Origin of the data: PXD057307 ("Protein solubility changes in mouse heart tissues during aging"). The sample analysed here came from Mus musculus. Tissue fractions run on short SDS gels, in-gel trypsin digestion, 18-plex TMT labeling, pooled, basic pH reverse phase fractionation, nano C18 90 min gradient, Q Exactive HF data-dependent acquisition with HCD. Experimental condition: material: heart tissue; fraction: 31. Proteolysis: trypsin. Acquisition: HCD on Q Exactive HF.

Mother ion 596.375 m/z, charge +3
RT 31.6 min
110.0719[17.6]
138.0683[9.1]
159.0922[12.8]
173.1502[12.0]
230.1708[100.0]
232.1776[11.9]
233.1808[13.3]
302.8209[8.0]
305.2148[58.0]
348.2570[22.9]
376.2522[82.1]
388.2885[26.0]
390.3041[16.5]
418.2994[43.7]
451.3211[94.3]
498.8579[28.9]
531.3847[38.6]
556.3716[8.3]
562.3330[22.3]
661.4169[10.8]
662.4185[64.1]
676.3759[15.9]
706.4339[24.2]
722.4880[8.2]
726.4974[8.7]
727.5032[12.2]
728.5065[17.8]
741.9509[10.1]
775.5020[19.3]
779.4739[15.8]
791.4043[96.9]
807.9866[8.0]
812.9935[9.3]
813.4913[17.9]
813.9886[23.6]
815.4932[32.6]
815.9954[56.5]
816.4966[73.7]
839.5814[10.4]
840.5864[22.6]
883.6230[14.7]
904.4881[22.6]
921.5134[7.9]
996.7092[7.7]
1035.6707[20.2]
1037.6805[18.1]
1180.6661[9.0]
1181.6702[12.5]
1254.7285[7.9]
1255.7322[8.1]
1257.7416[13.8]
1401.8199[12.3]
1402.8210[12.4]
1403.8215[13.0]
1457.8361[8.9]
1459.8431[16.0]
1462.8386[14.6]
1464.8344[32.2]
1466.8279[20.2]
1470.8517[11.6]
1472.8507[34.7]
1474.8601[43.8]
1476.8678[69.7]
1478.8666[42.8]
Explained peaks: 451.32 is y_1, 883.62 is y_2, 996.71 is y_3, 498.86 is y_3^2+, 556.37 is y_4^2+, 706.43 is y_6^2+, 376.25 is b_1, 562.33 is b_2, 676.38 is b_3, 791.40 is b_4, 904.49 is b_5, 348.26 is a_1, 159.09 is imm W, 305.21 is cleaved tag
Likeliest peptide: (+304.21)-AWNDIK(+304.21)K(+304.21)
Posterior probability: 0.99
PTMs: a TMTpro tag on the N-terminus, a TMTpro tag on K6 and a TMTpro tag on K7; Cleavages seen: 6 of 6; Measured neutral mass: 1786.103 Da; Residues the ladder does not order: none